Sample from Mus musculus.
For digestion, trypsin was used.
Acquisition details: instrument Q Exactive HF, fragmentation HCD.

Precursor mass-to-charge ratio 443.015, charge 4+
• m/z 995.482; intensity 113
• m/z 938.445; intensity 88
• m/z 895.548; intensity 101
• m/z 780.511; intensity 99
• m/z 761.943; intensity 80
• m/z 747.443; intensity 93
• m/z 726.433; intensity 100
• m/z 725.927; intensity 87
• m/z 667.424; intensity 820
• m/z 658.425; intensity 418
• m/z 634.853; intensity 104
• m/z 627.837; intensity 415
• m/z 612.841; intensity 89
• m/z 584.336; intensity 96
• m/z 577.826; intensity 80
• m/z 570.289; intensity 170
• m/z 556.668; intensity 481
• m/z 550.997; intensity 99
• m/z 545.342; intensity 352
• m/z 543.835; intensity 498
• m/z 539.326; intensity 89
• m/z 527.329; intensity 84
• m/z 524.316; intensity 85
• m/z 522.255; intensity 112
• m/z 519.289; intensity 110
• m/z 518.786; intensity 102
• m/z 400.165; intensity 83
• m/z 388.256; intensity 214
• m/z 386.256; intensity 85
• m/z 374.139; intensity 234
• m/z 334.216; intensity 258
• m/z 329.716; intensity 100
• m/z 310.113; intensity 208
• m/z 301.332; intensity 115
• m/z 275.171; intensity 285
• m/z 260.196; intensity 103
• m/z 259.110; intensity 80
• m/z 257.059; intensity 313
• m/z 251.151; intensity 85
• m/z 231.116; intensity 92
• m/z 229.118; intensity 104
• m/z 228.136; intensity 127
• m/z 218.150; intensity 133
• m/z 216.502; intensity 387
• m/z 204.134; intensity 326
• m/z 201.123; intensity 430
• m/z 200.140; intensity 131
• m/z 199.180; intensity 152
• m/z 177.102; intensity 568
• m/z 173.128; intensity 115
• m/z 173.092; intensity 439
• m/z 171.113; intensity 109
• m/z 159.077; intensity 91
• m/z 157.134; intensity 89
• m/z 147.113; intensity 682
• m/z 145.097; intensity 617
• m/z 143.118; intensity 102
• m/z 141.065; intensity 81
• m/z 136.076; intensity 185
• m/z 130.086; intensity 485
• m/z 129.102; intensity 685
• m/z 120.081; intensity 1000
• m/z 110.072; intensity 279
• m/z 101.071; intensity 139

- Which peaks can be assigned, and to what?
  147.113 -> y1 +K, 218.150 -> y2 +A, 275.171 -> y3 +G, 388.256 -> y4 +L, 543.835 -> y10²⁺, 524.316 -> y14³⁺, 556.668 -> y15³⁺ +P, 584.336 -> b10²⁺, 634.853 -> b11²⁺ +T, 129.102 -> y1-H2O, 130.086 -> y1-NH3, 200.140 -> y2-H2O, 201.123 -> y2-NH3, 171.113 -> a2, 101.071 -> imm Q

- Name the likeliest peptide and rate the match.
  - TPRQSLSIRQTLLGAK [99%]

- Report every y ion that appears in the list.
  y1, y2, y3, y4, y10, y14 and y15.

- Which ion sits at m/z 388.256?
  m/z 388.256 is labelled y4, which refers to the last 4 residues (LGAK), charge 1+.

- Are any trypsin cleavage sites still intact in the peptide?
  The chain stayed uncut after R3 and R9, which makes 2.

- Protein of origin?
  Rho GTPase-activating protein 21 (Arhgap21, Q6DFV3), residues 1068 to 1083.